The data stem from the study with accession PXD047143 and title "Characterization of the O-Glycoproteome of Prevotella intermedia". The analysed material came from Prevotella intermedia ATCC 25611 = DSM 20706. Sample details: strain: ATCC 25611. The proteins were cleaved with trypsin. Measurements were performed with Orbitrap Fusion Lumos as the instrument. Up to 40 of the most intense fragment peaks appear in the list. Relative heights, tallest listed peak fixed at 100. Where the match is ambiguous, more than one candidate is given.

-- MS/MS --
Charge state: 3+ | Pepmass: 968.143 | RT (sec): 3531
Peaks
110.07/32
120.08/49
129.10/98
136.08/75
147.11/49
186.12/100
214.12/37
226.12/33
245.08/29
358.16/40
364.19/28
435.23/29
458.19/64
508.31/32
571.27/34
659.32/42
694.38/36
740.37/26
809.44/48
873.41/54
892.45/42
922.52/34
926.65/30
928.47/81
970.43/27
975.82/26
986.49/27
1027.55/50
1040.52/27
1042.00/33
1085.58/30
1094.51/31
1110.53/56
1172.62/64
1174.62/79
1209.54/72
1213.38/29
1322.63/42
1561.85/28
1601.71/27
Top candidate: NVDEILHASN(deam)DLYDKFVSFGETFLK (firm, 98%)
Ions assigned: 147.11 y(1), 508.31 y(4), 694.38 y(6), 928.47 y(8), 1027.55 y(9), 1174.62 y(10), 214.12 b(2), 458.19 b(4), 571.27 b(5), 892.45 b(8), 1094.51 b(10), 1209.54 b(11), 1322.63 b(12), 129.10 y(1)-H2O, 186.12 a(2), 245.08 internal DE, 358.16 internal DEI, 110.07 Imm-H, 120.08 Imm-F, 136.08 Imm-Y